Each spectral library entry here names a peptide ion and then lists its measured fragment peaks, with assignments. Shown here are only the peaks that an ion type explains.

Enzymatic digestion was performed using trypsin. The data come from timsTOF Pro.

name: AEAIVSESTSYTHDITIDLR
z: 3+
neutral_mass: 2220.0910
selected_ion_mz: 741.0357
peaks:
271.171 -> 77 y2-NH3
272.121 -> 72 b3
288.201 -> 178 y2
357.212 -> 59 y6-NH3++
403.224 -> 47 y3
484.277 -> 58 b5
617.362 -> 95 y5
667.341 -> 165 y11++
752.867 -> 64 y13-NH3++
817.401 -> 45 y14-NH3++
825.895 -> 116 y14++
860.408 -> 41 y15-H2O++
982.529 -> 180 y8
1011.008 -> 89 y18++
1737.825 -> 1000 y15
1836.891 -> 790 y16
$$$$
Certainty: 99%

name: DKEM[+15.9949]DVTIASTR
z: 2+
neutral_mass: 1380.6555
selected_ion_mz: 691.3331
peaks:
355.164 -> 32 b3-H2O
363.195 -> 19 y3
373.168 -> 27 b3
434.231 -> 33 y4
520.201 -> 18 b4
547.318 -> 47 y5
571.237 -> 15 b5-CH4SO
633.826 -> 79 y11++
635.229 -> 11 b5
648.364 -> 139 y6
682.329 -> 41 precursor-H2O++
682.810 -> 11 precursor-NH3++
706.309 -> 19 a6
734.304 -> 25 b6
747.435 -> 76 y7
835.356 -> 14 b7
862.461 -> 98 y8
930.424 -> 11 b8-H2O
945.497 -> 53 y9-CH4SO
1009.496 -> 37 y9
1138.535 -> 18 y10
1381.659 -> 1000 precursor
$$$$
Certainty: 99%

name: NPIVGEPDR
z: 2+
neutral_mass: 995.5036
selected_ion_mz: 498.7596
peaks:
273.119 -> 61 y2-NH3
307.176 -> 23 b3-H2O
308.160 -> 37 b3-NH3
325.187 -> 43 b3
369.186 -> 24 y3-H2O
370.171 -> 235 y3-NH3
387.195 -> 164 y3
489.756 -> 23 precursor-H2O++
516.236 -> 33 y4
573.263 -> 1000 y5
672.330 -> 659 y6
785.408 -> 367 y7
$$$$
Certainty: 99%